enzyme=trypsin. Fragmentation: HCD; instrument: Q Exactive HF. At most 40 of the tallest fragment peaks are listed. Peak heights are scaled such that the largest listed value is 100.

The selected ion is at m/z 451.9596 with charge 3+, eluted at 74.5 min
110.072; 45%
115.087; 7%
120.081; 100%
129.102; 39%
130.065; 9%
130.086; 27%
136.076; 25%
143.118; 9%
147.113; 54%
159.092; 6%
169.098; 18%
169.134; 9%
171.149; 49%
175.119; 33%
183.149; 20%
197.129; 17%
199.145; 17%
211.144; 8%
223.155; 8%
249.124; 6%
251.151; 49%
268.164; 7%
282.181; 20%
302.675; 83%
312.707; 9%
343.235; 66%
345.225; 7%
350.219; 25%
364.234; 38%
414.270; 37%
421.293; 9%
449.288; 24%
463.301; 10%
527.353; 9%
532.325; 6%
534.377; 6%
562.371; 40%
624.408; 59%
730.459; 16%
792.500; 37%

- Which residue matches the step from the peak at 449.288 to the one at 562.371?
  The spacing of 113.083 matches leucine or isoleucine (L/I), whose residue mass is 113.084.

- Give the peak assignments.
  y3 = 343.24 | y6 = 624.41 | y1 = 147.11 | int. LH = 251.15 | a2 = 171.15 | imm. H = 110.07 | b5 = 562.37 | y1-H2O = 129.10 | int. LHL = 364.23 | y8 = 792.50 | y4 = 414.27 | y1-NH3 = 130.09 | int. VLH = 350.22 | b4 = 449.29 | int. LP-CO = 183.15 | int. LPA = 282.18 | int. PA = 169.10 | b2 = 199.15 | int. PV = 197.13 | b7 = 730.46 | int. VLHL = 463.30 | int. PV-CO = 169.13 | y6^2 = 312.71 | y5 = 527.35 | a4 = 421.29 | int. LH-CO = 223.16 | int. LP = 211.14 | int. APV = 268.16 | a5 = 534.38

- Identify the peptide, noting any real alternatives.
  VVLHLPAPLAPVK
Est. probability: 99%

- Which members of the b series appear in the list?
  b2, b4, b5 and b7.